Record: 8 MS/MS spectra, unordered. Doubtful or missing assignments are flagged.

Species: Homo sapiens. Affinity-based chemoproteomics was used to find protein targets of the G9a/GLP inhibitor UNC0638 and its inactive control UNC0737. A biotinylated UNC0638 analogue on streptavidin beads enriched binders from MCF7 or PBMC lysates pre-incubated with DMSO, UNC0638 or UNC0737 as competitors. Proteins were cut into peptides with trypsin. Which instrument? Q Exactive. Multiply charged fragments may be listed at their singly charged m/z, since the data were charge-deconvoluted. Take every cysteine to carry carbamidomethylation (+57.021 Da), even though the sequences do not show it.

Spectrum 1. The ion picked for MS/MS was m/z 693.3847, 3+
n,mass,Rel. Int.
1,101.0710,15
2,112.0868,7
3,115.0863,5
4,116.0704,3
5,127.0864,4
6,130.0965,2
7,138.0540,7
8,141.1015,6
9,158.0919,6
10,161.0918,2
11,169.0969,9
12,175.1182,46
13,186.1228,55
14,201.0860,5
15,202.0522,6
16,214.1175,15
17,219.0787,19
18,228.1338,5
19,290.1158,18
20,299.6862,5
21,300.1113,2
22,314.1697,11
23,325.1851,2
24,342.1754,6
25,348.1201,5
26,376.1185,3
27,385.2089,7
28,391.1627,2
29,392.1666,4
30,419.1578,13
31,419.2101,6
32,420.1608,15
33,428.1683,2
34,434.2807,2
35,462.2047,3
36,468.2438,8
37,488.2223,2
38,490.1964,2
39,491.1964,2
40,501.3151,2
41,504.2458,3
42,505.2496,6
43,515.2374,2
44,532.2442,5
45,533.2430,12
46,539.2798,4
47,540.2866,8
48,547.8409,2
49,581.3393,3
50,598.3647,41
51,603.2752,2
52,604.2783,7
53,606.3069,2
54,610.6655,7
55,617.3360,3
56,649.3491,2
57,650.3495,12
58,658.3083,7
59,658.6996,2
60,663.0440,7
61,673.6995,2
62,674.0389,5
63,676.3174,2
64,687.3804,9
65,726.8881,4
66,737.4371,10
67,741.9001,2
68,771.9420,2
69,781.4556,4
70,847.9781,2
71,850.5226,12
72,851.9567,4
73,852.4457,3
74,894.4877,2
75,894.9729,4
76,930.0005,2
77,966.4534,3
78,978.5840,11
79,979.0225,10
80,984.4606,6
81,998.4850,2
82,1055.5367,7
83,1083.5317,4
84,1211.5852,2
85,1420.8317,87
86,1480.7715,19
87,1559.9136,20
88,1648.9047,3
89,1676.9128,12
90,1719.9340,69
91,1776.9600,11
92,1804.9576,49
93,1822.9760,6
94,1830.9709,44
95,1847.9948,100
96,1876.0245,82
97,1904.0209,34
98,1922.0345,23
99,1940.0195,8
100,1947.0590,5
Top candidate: NVQCRPTQVQLRPVQVR
Confidence: 99%
Could also be: none
Modified residues: only the fixed ones | Precursor mass error: -0.2 ppm | Matched intensity: 66% | Backbone bonds with an ion: 10 of 16 | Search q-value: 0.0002 | Protein match: Platelet-derived growth factor subunit B (PDGFB, P01127) | Position in protein: 138-154 | Species: Homo sapiens | Order taken from the database: N1-V2, C4-R5, P6-Q8, L11-R12, V14-Q15
Peak annotations: [(101.07, "Imm-Q"), (112.09, "Imm-R-NH3"), (158.09, "y1-NH3"), (175.12, "y1"), (186.12, "a2"), (214.12, "b2"), (228.13, "int. VQ"), (299.69, "y5++"), (325.19, "int. PVQ"), (342.18, "b3"), (434.28, "y7++"), (501.32, "y4"), (515.24, "int. CRPT"), (547.84, "y9++"), (581.34, "y5-NH3"), (598.36, "y5"), (658.31, "b5"), (687.38, "precursor-H2O+++"), (737.44, "y6-NH3"), (850.52, "y7-NH3"), (966.45, "b8-H2O"), (978.58, "y8-NH3"), (984.46, "b8"), (1055.54, "a9"), (1083.53, "b9"), (1211.59, "b10"), (1420.83, "y12"), (1480.77, "b12"), (1559.91, "y13-NH3"), (1719.93, "y14-NH3"), (1776.96, "a15"), (1804.96, "b15"), (1847.99, "y15-NH3"), (1876.02, "a16"), (1904.02, "b16"), (1947.06, "y16-NH3")]

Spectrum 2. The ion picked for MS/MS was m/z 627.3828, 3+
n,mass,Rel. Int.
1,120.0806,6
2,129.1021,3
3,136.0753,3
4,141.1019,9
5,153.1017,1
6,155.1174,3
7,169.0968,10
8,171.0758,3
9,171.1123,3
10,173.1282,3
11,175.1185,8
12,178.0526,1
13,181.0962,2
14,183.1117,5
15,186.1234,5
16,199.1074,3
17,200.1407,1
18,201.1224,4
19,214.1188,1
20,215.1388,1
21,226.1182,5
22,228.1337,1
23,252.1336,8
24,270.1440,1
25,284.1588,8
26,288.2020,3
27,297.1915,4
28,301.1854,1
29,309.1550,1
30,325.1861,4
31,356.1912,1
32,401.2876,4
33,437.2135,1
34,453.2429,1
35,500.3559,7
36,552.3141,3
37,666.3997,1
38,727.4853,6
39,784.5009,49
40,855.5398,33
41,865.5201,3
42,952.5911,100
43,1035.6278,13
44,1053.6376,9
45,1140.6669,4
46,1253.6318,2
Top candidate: GLKLEAIVQKITSPNIR
Confidence: 80%
Could also be: none
Peak annotations: [(141.10, "b3-H2O++"), (153.10, "b2-H2O"), (171.11, "b2"), (175.12, "y1"), (288.20, "y2"), (325.19, "int. PNI"), (952.59, "b9")]

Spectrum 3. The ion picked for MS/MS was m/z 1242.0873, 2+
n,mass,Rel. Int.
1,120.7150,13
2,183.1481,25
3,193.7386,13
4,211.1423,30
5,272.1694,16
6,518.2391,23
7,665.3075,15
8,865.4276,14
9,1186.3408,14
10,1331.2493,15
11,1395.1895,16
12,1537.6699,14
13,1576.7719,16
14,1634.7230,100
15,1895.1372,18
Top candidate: AIPLFCFPDGNEWASLTEYPR
Confidence: 60%
Could also be: none
Peak annotations: [(183.15, "int. IP-CO"), (211.14, "int. IP"), (272.17, "y2"), (518.24, "int. PLFC"), (665.31, "int. PLFCF"), (865.43, "y7"), (1537.67, "y13"), (1634.72, "y14")]

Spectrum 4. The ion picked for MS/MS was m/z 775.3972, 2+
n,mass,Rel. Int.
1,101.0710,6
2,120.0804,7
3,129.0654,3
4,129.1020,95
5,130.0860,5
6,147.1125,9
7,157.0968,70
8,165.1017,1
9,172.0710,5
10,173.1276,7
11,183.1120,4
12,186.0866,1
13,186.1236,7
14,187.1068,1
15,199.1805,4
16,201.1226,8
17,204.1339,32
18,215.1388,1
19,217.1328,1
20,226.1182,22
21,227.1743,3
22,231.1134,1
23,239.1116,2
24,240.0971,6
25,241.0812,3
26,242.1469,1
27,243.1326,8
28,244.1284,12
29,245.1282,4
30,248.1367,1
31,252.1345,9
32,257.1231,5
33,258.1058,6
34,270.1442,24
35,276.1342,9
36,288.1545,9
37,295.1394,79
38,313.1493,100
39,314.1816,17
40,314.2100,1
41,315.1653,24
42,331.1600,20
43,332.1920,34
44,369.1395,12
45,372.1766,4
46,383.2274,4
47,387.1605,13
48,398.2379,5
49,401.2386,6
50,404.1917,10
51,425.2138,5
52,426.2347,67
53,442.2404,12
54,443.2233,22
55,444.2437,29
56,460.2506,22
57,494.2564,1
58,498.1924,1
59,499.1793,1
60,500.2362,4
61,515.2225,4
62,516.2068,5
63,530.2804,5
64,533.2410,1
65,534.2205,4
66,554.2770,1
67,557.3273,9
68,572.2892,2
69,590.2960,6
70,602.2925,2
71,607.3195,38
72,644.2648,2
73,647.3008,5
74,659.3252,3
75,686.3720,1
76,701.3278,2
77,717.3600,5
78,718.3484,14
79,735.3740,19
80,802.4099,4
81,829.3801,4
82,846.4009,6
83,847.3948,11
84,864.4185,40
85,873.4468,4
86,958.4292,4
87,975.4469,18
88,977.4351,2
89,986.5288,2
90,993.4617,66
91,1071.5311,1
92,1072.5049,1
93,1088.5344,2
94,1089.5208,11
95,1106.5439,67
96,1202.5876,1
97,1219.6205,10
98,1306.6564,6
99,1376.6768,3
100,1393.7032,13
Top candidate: DKSILEQKNAM(+15.99)EK
Confidence: 75%
Could also be: none
Peak annotations: [(101.07, "Imm-Q"), (129.10, "y1-H2O"), (130.09, "y1-NH3"), (147.11, "y1"), (173.13, "int. SI-CO"), (183.11, "int. SI-H2O"), (186.09, "int. NA"), (199.18, "int. IL-CO"), (201.12, "int. SI"), (215.14, "int. LE-CO"), (226.12, "b2-H2O"), (227.17, "int. IL"), (240.10, "int. EQ-H2O"), (243.13, "int. LE"), (244.13, "b2"), (258.11, "int. EQ"), (313.15, "b3-H2O"), (314.18, "int. KNA"), (331.16, "b3"), (426.23, "b4-H2O"), (442.24, "int. QKNA"), (444.24, "b4"), (557.33, "b5"), (686.37, "b6"), (718.35, "y6-H2O"), (846.40, "y7-H2O"), (847.39, "y7-NH3"), (864.42, "y7"), (975.45, "y8-H2O"), (993.46, "y8"), (1088.53, "y9-H2O"), (1089.52, "y9-NH3"), (1106.54, "y9"), (1219.62, "y10"), (1306.66, "y11")]

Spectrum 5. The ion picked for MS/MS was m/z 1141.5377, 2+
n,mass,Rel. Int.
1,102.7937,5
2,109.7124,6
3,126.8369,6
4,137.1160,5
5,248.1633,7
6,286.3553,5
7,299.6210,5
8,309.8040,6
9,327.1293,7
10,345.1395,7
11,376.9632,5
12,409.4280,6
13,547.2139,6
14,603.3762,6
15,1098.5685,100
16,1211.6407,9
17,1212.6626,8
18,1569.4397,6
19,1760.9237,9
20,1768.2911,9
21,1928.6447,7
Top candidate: (+42.01)-ASSGMADSANHLPFFFGNITR
Confidence: 60%
Could also be: none
Peak annotations: [(327.13, "b4-H2O"), (345.14, "b4"), (547.21, "b6"), (1098.57, "y9"), (1211.64, "y10")]

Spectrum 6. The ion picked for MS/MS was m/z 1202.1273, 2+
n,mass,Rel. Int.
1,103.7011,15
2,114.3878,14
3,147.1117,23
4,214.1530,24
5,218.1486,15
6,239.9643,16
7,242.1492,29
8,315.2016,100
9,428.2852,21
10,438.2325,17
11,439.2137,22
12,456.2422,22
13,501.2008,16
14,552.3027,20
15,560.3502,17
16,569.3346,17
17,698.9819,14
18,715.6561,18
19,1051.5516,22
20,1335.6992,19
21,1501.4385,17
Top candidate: QLVDLLQEELGDCVVYTLPAK
Confidence: 90%
Could also be: none
Modified residues: only the fixed ones | Precursor mass error: -0.1 ppm | Matched intensity: 69% | Backbone bonds with an ion: 8 of 20 | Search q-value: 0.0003 | Protein match: tRNA-queuosine alpha-mannosyltransferase (GTDC1, Q4AE62) | Position in protein: 16-36 | Species: Homo sapiens | Order taken from the database: Q1-L2, V3-D4, L6-E9, L10-T17
Peak annotations: [(147.11, "y1"), (214.15, "a2"), (218.15, "y2"), (242.15, "b2"), (315.20, "y3"), (428.29, "y4"), (438.23, "b4-H2O"), (439.21, "b4-NH3"), (456.24, "b4"), (552.30, "b5-NH3"), (569.33, "b5"), (1335.70, "y12")]

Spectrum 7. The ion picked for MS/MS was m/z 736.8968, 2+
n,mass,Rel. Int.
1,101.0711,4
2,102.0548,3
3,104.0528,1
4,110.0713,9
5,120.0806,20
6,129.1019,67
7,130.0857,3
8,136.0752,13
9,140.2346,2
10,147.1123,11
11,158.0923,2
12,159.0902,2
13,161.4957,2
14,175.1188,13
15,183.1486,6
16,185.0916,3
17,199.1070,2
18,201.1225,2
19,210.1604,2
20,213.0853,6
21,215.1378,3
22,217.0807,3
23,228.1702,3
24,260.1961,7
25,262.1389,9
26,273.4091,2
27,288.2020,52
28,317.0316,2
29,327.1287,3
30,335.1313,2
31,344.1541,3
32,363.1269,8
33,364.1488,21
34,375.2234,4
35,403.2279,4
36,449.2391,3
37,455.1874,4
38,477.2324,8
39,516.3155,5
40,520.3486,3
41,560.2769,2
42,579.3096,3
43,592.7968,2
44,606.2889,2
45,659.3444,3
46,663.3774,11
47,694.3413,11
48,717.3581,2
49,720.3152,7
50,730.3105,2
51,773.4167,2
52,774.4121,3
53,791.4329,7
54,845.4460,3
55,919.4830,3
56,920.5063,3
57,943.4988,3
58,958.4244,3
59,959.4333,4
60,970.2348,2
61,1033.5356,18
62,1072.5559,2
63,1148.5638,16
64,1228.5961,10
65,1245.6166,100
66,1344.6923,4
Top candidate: KVPDNQQFLDLR
Confidence: 99%
Could also be: none
Modified residues: none | Precursor mass error: +0.5 ppm | Matched intensity: 54% | Backbone bonds with an ion: 11 of 11 | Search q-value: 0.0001 | Protein match: GTP-binding protein 2 (GTPBP2, Q9BX10) | Position in protein: 163-174 | Species: Homo sapiens | Order taken from the database: none
Peak annotations: [(101.07, "Imm-Q"), (120.08, "Imm-F"), (158.09, "y1-NH3"), (175.12, "y1"), (185.09, "int. PD-CO"), (210.16, "b2-H2O"), (213.09, "int. PD"), (228.17, "b2"), (288.20, "y2"), (327.13, "int. PDN"), (403.23, "y3"), (455.19, "int. PDNQ"), (516.32, "y4"), (663.38, "y5"), (730.31, "int. PDNQQF"), (773.42, "y6-H2O"), (774.41, "y6-NH3"), (791.43, "y6"), (919.48, "y7"), (1033.54, "y8"), (1148.56, "y9"), (1228.60, "y10-NH3"), (1245.62, "y10"), (1344.69, "y11")]

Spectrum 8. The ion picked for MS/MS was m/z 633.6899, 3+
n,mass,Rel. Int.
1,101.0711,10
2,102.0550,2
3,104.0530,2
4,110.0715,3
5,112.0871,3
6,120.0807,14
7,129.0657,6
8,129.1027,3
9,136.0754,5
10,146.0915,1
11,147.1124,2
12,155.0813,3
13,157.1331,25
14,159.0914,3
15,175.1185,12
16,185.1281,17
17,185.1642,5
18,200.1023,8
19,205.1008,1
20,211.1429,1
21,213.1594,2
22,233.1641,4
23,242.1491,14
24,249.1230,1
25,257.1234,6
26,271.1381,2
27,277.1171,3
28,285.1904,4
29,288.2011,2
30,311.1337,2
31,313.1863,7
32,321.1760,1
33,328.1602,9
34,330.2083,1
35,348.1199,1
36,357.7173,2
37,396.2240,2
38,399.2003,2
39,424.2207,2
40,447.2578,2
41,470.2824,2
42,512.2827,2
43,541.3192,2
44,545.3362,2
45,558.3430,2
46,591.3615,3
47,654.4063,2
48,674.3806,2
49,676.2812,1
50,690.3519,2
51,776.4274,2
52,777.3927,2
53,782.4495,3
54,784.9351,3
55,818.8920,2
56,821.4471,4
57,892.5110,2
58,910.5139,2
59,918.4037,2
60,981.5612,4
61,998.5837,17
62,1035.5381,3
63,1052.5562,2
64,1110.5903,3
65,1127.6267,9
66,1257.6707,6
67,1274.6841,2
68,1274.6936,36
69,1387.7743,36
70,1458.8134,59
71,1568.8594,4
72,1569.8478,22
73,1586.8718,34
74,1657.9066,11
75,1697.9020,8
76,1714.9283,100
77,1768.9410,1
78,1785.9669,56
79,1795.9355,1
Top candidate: LAGAQAIFEAQQLAGVRR
Confidence: 99%
Could also be: none
Modified residues: none | Precursor mass error: -0.4 ppm | Matched intensity: 87% | Backbone bonds with an ion: 11 of 17 | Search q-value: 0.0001 | Protein match: Carabin (TBC1D10C, Q8IV04) | Position in protein: 368-385 | Species: Homo sapiens | Order taken from the database: A10-L13, A14-R17
Peak annotations: [(101.07, "Imm-Q"), (102.06, "Imm-E"), (112.09, "Imm-R-NH3"), (120.08, "Imm-F"), (129.07, "int. AG"), (157.13, "a2"), (175.12, "y1"), (185.13, "b2"), (200.10, "int. AQ"), (242.15, "b3"), (249.12, "int. FE-CO"), (257.12, "int. QQ"), (271.14, "int. AQA"), (277.12, "int. FE"), (285.19, "a4"), (313.19, "b4"), (328.16, "int. AQQ"), (424.22, "b5-NH3"), (470.28, "y4-NH3"), (512.28, "b6"), (541.32, "y5-NH3"), (558.34, "y5"), (654.41, "y6-NH3"), (784.94, "y14-H2O++"), (910.51, "y8-NH3"), (981.56, "y9-NH3"), (998.58, "y9"), (1110.59, "y10-NH3"), (1127.63, "y10"), (1257.67, "y11-NH3"), (1274.69, "y11"), (1387.77, "y12"), (1458.81, "y13"), (1569.85, "y14-NH3"), (1586.87, "y14"), (1657.91, "y15"), (1697.90, "y16-NH3"), (1714.93, "y16"), (1768.94, "y17-NH3"), (1785.97, "y17")]